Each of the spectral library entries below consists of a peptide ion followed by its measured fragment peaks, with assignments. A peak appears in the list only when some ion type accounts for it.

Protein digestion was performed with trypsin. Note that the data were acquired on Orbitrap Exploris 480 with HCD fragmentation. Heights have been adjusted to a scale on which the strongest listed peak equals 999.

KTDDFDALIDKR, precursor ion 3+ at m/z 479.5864
mz = 120.08, height = 354, assignment = imm F
mz = 143.60, height = 53, assignment = y2-NH3++
mz = 157.13, height = 119, assignment = internal AL-CO
mz = 175.12, height = 282, assignment = y1+
mz = 185.13, height = 53, assignment = internal AL
mz = 263.10, height = 48, assignment = internal DF
mz = 266.17, height = 171, assignment = y4++
mz = 303.22, height = 999, assignment = y2+
mz = 322.71, height = 164, assignment = y5++
mz = 332.11, height = 90, assignment = internal TDD
mz = 358.23, height = 154, assignment = y6++
mz = 418.24, height = 561, assignment = y3+
mz = 442.20, height = 64, assignment = b4-H2O+
mz = 460.21, height = 175, assignment = b4+
mz = 473.91, height = 79, assignment = parent-NH3+++
mz = 474.25, height = 119, assignment = parent-NH3+++ isotope
mz = 489.28, height = 91, assignment = y8++
mz = 493.16, height = 59, assignment = internal DDFD
mz = 531.33, height = 751, assignment = y4+
mz = 546.79, height = 81, assignment = y9++
mz = 604.30, height = 126, assignment = y10++
mz = 607.27, height = 180, assignment = b5+
mz = 644.41, height = 387, assignment = y5+
mz = 654.83, height = 206, assignment = y11++
mz = 704.29, height = 81, assignment = b6-H2O+
mz = 705.28, height = 116, assignment = b6-NH3+
mz = 715.45, height = 287, assignment = y6+
mz = 722.30, height = 426, assignment = b6+
mz = 776.32, height = 89, assignment = b7-NH3+
mz = 793.34, height = 406, assignment = b7+
mz = 830.48, height = 209, assignment = y7+
mz = 906.42, height = 129, assignment = b8+
Chance of being right: 0.99

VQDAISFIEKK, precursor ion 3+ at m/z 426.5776
mz = 120.08, height = 611, assignment = imm F
mz = 129.10, height = 761, assignment = y1-H2O+
mz = 147.11, height = 223, assignment = y1+
mz = 211.11, height = 164, assignment = b2-NH3+
mz = 228.14, height = 156, assignment = b2+
mz = 275.21, height = 298, assignment = y2+
mz = 404.25, height = 335, assignment = y3+
mz = 468.28, height = 174, assignment = y8++
mz = 517.34, height = 278, assignment = y4+
mz = 580.82, height = 196, assignment = y10-H2O++
mz = 581.32, height = 277, assignment = y10-NH3++
mz = 664.41, height = 377, assignment = y5+
mz = 751.44, height = 999, assignment = y6+
Chance of being right: 0.99

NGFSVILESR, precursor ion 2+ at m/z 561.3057
mz = 120.08, height = 377, assignment = imm F
mz = 144.08, height = 106, assignment = a2+
mz = 172.07, height = 315, assignment = b2+
mz = 175.12, height = 44, assignment = y1+
mz = 235.11, height = 22, assignment = internal FS
mz = 262.15, height = 174, assignment = y2+
mz = 274.12, height = 64, assignment = internal GFS-H2O
mz = 291.15, height = 18, assignment = a3+
mz = 292.13, height = 22, assignment = internal GFS
mz = 300.19, height = 19, assignment = internal SVI
mz = 301.13, height = 32, assignment = b3-H2O+
mz = 302.11, height = 85, assignment = b3-NH3+
mz = 319.14, height = 303, assignment = b3+
mz = 373.19, height = 36, assignment = y3-H2O+
mz = 388.16, height = 107, assignment = b4-H2O+
mz = 389.15, height = 74, assignment = b4-NH3+
mz = 391.20, height = 116, assignment = y3+
mz = 406.17, height = 43, assignment = b4+
mz = 487.24, height = 42, assignment = b5-H2O+
mz = 488.22, height = 32, assignment = b5-NH3+
mz = 504.28, height = 345, assignment = y4+
mz = 600.34, height = 20, assignment = y5-NH3+
mz = 617.37, height = 677, assignment = y5+
mz = 716.43, height = 325, assignment = y6+
mz = 785.45, height = 23, assignment = y7-H2O+
mz = 803.47, height = 999, assignment = y7+
mz = 950.54, height = 156, assignment = y8+
mz = 1007.56, height = 62, assignment = y9+
Chance of being right: 0.99